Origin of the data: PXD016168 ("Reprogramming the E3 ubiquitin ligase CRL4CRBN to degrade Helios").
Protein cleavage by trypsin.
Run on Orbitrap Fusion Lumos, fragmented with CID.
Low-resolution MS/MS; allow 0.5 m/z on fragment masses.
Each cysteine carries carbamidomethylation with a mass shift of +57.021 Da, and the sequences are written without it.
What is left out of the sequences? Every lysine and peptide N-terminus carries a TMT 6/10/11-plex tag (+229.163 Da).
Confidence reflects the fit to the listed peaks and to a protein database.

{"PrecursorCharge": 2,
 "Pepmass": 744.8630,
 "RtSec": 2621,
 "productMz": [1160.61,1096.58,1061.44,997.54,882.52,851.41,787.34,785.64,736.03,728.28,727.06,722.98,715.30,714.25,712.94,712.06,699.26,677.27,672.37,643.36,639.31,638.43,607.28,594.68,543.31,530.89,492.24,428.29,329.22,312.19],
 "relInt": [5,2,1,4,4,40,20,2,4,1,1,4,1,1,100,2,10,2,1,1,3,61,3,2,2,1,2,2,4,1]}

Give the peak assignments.
m/z 329.22: y(3)
m/z 428.29: y(4)
m/z 638.43: y(6)
m/z 882.52: y(8)
m/z 997.54: y(9)
m/z 492.24: b(2)
m/z 607.28: b(3)
m/z 851.41: b(5)
m/z 1160.61: b(8)
m/z 736.03: precursor-H2O^2
m/z 639.31: y(6) iso1

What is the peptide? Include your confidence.
M[+15.9949]DDEDPLVPGR (almost certain, 99%)

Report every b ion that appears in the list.
b2, b3, b5 and b8.